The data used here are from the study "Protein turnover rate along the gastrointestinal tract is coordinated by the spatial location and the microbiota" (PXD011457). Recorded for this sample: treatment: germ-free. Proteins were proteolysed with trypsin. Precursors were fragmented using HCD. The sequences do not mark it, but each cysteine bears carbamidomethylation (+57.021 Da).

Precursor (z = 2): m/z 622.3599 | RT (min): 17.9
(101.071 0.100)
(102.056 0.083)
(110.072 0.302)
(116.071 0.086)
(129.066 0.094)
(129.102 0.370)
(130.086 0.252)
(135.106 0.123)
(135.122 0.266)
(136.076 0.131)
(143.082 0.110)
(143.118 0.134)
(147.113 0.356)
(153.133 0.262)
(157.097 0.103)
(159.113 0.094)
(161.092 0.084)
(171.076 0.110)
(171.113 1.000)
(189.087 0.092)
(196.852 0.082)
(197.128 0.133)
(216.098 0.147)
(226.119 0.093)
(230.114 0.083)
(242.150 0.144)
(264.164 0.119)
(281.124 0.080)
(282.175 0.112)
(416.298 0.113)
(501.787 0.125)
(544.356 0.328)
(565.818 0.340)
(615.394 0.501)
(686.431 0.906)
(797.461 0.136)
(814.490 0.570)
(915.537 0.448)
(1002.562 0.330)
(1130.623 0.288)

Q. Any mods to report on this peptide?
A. No, none to report.

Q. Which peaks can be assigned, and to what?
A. Imm-Q = 101.071 | int. GA = 129.066 | y_1-H2O = 129.102 | y_1-NH3 = 130.086 | int. AA = 143.082 | a_2 = 143.118 | y_1 = 147.113 | int. ST-CO = 161.092 | int. ST-H2O = 171.076 | b_2 = 171.113 | int. ST = 189.087 | int. GAS = 216.098 | int. TQ = 230.114 | b_3 = 242.150 | y_3 = 416.298 | y_9²⁺ = 501.787 | y_4 = 544.356 | y_11²⁺ = 565.818 | y_5 = 615.394 | y_6 = 686.431 | y_7-NH3 = 797.461 | y_7 = 814.490 | y_8 = 915.537 | y_9 = 1002.562 | y_11 = 1130.623

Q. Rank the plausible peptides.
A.
1) IGASTQAAQRLK (prob. 0.99)

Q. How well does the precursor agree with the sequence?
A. The m/z should be 622.3595 in theory, so the error is +0.7 ppm.

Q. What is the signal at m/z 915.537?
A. That peak, m/z 915.537, is y_8: the last 8 residues (TQAAQRLK), charge 1+.

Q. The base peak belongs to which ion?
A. Assignment for m/z 171.113: b_2, i.e. the first 2 residues (IG), charge 1+.

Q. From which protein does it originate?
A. Carboxylesterase 1D (Ces1d, Q8VCT4), residues 527 to 538.